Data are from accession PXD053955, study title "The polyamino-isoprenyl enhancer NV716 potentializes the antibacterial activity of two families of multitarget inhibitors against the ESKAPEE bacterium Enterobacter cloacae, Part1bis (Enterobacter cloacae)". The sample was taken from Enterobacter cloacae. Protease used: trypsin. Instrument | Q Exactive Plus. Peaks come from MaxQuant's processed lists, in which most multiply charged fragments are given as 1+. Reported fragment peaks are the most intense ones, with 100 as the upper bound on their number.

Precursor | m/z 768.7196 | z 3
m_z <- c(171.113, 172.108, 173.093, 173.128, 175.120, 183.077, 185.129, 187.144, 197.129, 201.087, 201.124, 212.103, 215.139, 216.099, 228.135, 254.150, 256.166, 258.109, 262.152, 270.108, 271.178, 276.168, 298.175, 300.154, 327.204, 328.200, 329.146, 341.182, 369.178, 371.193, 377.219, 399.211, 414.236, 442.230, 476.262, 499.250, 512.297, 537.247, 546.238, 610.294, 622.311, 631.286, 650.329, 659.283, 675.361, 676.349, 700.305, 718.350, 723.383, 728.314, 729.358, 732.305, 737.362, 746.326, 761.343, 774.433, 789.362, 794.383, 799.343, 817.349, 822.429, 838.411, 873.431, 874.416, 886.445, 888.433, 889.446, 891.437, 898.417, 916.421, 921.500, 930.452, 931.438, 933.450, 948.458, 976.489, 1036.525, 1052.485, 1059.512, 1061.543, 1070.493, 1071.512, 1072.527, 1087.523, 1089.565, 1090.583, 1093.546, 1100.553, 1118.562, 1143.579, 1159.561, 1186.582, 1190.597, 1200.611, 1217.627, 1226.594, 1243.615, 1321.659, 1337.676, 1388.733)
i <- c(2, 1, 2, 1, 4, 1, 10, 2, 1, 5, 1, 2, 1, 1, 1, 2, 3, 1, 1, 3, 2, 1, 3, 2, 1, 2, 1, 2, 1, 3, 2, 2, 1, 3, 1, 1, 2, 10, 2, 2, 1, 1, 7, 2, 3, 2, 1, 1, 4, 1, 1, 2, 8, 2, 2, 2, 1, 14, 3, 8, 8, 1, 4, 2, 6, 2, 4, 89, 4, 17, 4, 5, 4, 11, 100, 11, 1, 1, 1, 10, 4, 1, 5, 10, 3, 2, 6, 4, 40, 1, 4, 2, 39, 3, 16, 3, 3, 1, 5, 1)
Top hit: ALADAGC[Carbamidomethyl]SAVK[Carbamyl]VGIGPGSIC[Carbamidomethyl]TTR
Probability correct: 0.90
PTMs: carbamidomethylation on C7, carbamylation on K11 and carbamidomethylation on C20 | Formula: C94H162N30O33S2 | Calculated mass: 2303.1362 Da | Precursor mass error: +0.3 ppm | Share of listed intensity explained: 71% | Backbone bonds with an ion: 20 of 22 | Protein match: Inosine-5'-monophosphate dehydrogenase (guaB, A0A330EP11) | Protein positions: 286-308 | Protein's organism: Enterobacter cloacae | Precursor neutral mass: 2303.137 Da | Order not shown by the fragments: A1-L2, S8-A9
Peaks accounted for: 171.113 AV internal, 173.128 SI-CO internal, 175.120 y1, 185.129 b2, 201.124 SI internal, 212.103 GPG internal, 228.135 GIG internal, 256.166 b3, 258.109 ADA internal, 271.178 VK[Carbamyl] internal, 276.168 y2, 300.154 LAD internal, 327.204 VGIG internal, 328.200 K[Carbamyl]VG internal, 371.193 b4, 377.219 y3, 414.236 a5, 442.230 b5, 499.250 b6, 537.247 y4, 622.311 b13 2+, 631.286 a7, 650.329 y5, 659.283 b7, 737.362 y6, 789.362 a9, 794.383 y7, 799.343 b9-H2O, 817.349 b9, 873.431 y8-H2O, 874.416 y8-NH3, 891.437 y8, 898.417 b10-H2O, 916.421 b10, 930.452 y9-H2O, 931.438 y9-NH3, 948.458 y9, 1061.543 y10, 1070.493 b11-NH3, 1087.523 b11, 1100.553 y11-H2O, 1118.562 y11, 1186.582 b12, 1200.611 y12-NH3, 1217.627 y12, 1226.594 b13-NH3, 1243.615 b13, 1388.733 y13